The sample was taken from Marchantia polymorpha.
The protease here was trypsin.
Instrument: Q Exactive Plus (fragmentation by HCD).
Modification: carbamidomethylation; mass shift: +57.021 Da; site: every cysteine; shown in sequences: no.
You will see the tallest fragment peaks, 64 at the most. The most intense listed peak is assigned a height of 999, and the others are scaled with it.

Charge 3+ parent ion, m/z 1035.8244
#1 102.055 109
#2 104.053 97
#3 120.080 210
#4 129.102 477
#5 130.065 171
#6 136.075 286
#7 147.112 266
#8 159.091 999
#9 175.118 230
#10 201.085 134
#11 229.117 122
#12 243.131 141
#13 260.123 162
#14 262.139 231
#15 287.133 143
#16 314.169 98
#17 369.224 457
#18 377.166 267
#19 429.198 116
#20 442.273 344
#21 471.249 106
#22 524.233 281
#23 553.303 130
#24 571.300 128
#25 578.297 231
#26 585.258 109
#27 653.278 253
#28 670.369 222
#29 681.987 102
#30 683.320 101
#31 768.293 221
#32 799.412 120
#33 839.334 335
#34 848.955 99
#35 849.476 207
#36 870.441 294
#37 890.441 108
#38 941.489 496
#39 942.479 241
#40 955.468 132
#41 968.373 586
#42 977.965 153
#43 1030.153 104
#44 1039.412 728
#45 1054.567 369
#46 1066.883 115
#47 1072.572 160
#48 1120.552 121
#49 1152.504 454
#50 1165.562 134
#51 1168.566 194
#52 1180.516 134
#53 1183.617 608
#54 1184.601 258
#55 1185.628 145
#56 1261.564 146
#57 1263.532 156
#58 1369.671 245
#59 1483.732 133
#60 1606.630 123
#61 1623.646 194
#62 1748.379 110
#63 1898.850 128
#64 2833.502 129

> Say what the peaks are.
147.112: y1
262.139: y2
377.166: y3
524.233: y4
653.278: y5
768.293: y6
839.334: y7
968.373: y8
1039.412: y9
1152.504: y10
1623.646: y14
571.300: b5
670.369: b6
799.412: b7
870.441: b8
941.489: b9
471.249: b9^2
1054.567: b10
1183.617: b11
1369.671: b12
129.102: y1-18
1263.532: y11-17
1606.630: y14-17
553.303: b5-18
1030.153: parent-17^3
201.085: EA internal
229.117: VE internal
243.131: IE internal
314.169: AIE internal
102.055: E immonium
120.080: F immonium
159.091: W immonium

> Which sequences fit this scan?
KIEEAVEAAIEWLDNNQLAEADEFDDK, very high, 99%